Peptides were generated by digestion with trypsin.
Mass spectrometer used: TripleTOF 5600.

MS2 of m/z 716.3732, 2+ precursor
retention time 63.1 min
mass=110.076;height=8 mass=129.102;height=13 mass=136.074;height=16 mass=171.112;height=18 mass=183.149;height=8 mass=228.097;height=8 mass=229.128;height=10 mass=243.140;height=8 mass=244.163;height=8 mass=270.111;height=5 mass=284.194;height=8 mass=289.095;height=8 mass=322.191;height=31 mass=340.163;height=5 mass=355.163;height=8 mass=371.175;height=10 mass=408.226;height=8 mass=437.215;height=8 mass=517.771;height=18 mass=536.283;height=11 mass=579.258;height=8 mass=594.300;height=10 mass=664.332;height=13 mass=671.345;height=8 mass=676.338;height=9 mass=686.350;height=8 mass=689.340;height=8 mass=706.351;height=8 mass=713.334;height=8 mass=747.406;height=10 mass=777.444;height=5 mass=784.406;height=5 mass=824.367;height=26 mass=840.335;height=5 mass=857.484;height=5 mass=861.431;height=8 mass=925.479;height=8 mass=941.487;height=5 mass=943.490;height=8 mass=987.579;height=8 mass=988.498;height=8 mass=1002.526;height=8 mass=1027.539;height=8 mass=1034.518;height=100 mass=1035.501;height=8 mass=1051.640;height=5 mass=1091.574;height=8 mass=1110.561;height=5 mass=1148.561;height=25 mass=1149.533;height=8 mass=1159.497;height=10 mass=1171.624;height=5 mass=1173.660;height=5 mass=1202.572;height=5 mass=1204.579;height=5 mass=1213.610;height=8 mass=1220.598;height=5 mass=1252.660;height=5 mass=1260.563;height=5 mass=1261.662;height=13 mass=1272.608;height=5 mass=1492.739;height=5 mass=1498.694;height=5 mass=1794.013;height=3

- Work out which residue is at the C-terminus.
  Arginine (R).

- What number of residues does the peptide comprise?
  12 amino acid residues.

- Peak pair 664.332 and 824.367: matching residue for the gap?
  The separation is 160.035, consistent with cysteine (C) with carbamidomethylation at residue mass 160.031.

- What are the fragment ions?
  171.112 -> b2; 284.194 -> b3; 322.191 -> y2; 371.175 -> PLC[Carbamidomethyl] internal; 437.215 -> y3; 536.283 -> y4; 664.332 -> y5; 713.334 -> PLC[Carbamidomethyl]QVD internal; 824.367 -> y6; 1034.518 -> y8; 1110.561 -> b10; 1148.561 -> y9

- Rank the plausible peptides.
  AVLNPLC[Carbamidomethyl]QVDFR
Chance of being right: 99%
Could also be: n/a

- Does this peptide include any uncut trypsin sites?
  No missed cleavages.

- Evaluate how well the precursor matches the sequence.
  The calculated m/z comes out at 716.3743, for an error of -1.5 ppm.

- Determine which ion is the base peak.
  The peak at m/z 1034.518 is assigned to y8, which represents the last 8 residues (PLCQVDFR), charge 1+.